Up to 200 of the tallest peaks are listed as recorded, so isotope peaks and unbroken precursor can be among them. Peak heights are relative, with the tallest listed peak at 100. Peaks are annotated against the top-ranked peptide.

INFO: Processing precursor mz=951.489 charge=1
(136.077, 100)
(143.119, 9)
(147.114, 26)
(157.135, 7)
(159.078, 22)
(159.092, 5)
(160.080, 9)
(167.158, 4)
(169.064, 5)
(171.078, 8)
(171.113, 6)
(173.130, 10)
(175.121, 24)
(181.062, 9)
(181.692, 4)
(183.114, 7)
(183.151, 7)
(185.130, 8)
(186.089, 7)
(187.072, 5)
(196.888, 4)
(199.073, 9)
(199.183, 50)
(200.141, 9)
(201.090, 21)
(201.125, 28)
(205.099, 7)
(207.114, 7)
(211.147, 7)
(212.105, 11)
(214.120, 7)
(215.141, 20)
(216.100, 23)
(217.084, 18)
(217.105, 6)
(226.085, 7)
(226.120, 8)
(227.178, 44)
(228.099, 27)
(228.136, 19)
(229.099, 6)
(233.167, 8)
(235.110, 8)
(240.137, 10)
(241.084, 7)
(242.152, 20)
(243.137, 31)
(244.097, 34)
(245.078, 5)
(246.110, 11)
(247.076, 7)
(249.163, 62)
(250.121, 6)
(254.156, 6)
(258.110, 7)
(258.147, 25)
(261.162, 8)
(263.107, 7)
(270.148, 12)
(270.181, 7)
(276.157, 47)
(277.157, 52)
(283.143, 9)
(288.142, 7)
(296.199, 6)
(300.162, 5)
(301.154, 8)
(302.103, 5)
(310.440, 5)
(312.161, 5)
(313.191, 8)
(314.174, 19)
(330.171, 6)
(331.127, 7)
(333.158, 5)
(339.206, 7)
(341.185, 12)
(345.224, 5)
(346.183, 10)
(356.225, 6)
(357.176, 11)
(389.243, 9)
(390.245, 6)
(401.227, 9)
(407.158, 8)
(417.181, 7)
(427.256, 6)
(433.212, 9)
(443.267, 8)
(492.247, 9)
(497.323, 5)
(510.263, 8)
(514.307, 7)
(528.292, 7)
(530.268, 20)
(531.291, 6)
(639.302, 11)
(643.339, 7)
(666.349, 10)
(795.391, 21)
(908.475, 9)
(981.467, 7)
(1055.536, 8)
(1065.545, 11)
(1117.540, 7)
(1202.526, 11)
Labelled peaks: none made
Suggested sequence: no confident match

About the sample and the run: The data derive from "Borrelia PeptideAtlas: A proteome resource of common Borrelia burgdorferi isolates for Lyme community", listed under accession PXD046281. Organism: Borreliella burgdorferi. Sample details: strain: B31; time: stationary phase; method: Q Exactive.